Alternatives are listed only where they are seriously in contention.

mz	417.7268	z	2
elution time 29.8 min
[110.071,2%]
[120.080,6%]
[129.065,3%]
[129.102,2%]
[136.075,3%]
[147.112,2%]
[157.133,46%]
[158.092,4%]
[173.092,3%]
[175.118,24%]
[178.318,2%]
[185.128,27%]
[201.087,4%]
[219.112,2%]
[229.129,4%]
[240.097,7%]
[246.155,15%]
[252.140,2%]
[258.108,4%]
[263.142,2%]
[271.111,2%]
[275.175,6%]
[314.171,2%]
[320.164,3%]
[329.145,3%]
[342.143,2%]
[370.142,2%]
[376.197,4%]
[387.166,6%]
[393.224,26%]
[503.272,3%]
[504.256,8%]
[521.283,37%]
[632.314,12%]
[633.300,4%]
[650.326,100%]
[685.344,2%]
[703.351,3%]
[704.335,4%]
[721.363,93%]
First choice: LAEQFAR (prob. 99%)
Error: -0.6 ppm
Share of listed intensity explained: 92%
Backbone bonds with an ion: 6 of 6
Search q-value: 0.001
Order taken from the database: none
Assignments: {"y1": 175.118, "y2": 246.155, "y3": 393.224, "y4": 521.283, "y5": 650.326, "y6": 721.363, "b2": 185.128, "b3": 314.171, "y1-NH3": 158.092, "y2-NH3": 229.129, "y3-NH3": 376.197, "y4-H2O": 503.272, "y4-NH3": 504.256, "y5-H2O": 632.314, "y5-NH3": 633.300, "y6-H2O": 703.351, "y6-NH3": 704.335, "a2": 157.133, "int AE-CO": 173.092, "int AE": 201.087, "int FA": 219.112, "int EQ-H2O": 240.097, "int EQ": 258.108, "int AEQ": 329.145, "imm. F": 120.080}

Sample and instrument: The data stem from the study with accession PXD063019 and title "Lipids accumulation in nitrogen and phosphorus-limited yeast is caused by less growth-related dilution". Organisms in this study: Yarrowia lipolytica and Rhodotorula toruloides. Sample details: strain: IFO0880; material: cells; method: label-free data-dependent acquisition, Orbitrap Fusion Lumos. Cleaved with trypsin. Fragmentation type: HCD.